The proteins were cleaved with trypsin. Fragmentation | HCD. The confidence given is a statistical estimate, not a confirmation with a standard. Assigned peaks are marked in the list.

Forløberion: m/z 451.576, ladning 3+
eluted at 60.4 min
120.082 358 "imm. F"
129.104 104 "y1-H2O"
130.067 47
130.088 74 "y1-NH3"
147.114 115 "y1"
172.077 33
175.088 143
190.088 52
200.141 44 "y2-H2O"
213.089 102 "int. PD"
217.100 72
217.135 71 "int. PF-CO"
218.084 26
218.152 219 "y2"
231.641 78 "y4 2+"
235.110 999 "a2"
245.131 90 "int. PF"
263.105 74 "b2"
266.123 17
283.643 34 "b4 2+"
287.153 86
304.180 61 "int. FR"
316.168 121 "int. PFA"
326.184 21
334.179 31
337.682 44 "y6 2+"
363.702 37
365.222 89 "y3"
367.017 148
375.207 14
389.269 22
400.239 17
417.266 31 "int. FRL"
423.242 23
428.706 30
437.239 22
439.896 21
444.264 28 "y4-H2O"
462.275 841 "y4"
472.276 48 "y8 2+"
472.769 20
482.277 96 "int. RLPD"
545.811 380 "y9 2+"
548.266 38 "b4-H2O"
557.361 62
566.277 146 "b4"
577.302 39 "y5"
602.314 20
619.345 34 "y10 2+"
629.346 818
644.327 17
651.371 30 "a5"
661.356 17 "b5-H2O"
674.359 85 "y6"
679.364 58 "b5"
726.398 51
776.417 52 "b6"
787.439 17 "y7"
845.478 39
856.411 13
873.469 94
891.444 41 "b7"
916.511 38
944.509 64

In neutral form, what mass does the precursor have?
Computed: 1351.706 Da. Method: (m/z − 1.00728) × 3.

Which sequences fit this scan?
DFFRLPDPFAK 99%

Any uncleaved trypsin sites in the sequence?
Missed after R4; count 1.

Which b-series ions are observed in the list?
b2, b4, b5, b6 and b7.

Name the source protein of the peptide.
E3 ubiquitin-protein ligase SMURF1 (SMURF1, Q9HCE7), residues 29 to 39; the same sequence is also encoded elsewhere (other genes: 1).

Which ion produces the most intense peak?
m/z 235.110 is labelled a2, which refers to the first 2 residues (DF), charge 1+, minus CO.